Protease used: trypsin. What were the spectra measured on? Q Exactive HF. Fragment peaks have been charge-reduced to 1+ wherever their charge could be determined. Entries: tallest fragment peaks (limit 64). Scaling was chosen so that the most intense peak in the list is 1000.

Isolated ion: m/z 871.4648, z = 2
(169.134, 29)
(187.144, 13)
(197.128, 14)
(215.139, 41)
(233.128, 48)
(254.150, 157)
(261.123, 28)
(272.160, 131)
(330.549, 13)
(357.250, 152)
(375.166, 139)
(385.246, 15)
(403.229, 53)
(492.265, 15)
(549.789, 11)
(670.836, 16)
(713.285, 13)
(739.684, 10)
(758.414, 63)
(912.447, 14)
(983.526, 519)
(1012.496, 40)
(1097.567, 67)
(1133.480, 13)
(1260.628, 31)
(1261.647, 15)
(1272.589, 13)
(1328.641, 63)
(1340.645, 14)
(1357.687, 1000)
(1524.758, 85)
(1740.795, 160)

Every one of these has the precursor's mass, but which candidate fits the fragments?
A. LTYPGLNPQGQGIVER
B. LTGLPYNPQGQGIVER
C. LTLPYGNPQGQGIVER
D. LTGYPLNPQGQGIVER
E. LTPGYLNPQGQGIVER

LTGLPYNPQGQGIVER, candidate B.

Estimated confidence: very strong
Explained peaks:
187.144: a2
197.128: b2-H2O
215.139: b2
233.128: PY-CO internal
254.150: b3-H2O
261.123: PY internal
272.160: b3
357.250: a4
375.166: PYN internal
385.246: b4
403.229: y3
492.265: y9++
670.836: y12-NH3++
758.414: y7
983.526: y9
1097.567: y10
1260.628: y11
1340.645: y12-NH3
1357.687: y12